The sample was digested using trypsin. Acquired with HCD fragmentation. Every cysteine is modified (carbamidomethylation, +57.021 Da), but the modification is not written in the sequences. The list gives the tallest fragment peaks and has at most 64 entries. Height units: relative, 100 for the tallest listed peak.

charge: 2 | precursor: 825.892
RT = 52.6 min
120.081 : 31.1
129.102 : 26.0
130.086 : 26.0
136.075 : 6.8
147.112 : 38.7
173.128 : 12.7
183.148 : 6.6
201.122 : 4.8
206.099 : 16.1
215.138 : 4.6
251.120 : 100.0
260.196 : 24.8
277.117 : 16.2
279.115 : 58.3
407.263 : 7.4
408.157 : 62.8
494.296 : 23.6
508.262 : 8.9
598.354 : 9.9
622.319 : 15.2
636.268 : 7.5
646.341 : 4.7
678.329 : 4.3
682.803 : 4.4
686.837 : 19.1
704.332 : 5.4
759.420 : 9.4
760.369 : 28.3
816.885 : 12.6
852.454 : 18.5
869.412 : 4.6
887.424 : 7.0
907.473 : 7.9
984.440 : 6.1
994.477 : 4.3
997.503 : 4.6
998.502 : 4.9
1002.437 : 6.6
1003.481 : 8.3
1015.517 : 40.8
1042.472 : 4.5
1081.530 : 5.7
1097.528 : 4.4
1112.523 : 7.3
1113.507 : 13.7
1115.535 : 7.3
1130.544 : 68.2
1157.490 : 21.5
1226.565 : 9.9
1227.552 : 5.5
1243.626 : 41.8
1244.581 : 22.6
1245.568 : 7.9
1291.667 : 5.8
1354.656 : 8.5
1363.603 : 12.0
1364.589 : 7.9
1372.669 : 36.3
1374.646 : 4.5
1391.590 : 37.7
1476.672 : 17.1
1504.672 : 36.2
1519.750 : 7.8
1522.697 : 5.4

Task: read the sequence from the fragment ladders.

For precursor m/z 825.892 and charge 2+: neutral mass 1649.769 Da.

The y ladder begins at 19.018 (water plus a proton) and is read from the C-terminus:
y1 147.112: +128.094 = K
y2 260.196: +113.084 = L/I
y3 407.263: +147.067 = F
y4 494.296: +87.033 = S
y? 852.454: +358.158 = an unassigned stretch
y? 1015.517: +163.063 = Y
y? 1130.544: +115.027 = D
y? 1243.626: +113.082 = L/I
y? 1372.669: +129.043 = E
y? 1519.750: +147.081 = F
Intact peptide (MH+) less the final y ion: 131.03 = M

b-ion ladder, read starting at the N-terminus, from a single proton (1.007):
b2 279.115: +278.108 = a gap that fits D + Y, or F + M (order open)
b3 408.157: +129.042 = E
b5 636.268: +228.111 = a gap that fits D + L/I, or E + V, or M + P (order open)
b? 1042.472: +406.204 = an unassigned stretch
b? 1157.490: +115.018 = D
b? 1391.590: +234.100 = a gap that fits A + Y, or F + S, or H + P (order open)
b? 1504.672: +113.082 = L/I
Last b ion to whole peptide (MH+, less water): 128.09 = K

b 1042.472 plus y 852.454 differs from the neutral mass plus two protons by 243.14 = a gap that fits R + S (order open)

These singly charged ions give only part of the sequence: MFELDY<243.14>DSFLK. Any L could be I.

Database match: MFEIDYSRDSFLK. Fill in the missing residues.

The gap of 243.14 is SR, calculated 243.133.
The peptide's calculated mass is 1649.776 Da.

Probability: 99%
Explained peaks:
y1	147.11
y2	260.20
y3	407.26
y4	494.30
y7	852.45
y8	1015.52
y8^2	508.26
y9	1130.54
y10	1243.63
y10^2	622.32
y11	1372.67
y11^2	686.84
y12	1519.75
y12^2	760.37
b2	279.12
b3	408.16
b5	636.27
b8	1042.47
b9	1157.49
b11	1391.59
b12	1504.67
y1-H2O	129.10
y1-NH3	130.09
y8-H2O	997.50
y9-H2O	1112.52
y11-H2O	1354.66
y11-NH3^2	678.33
a2	251.12
a11	1363.60
a12	1476.67
parent-H2O^2	816.89
internal FE	277.12
imm F	120.08
imm Y	136.08
y8-H2O isotope	998.50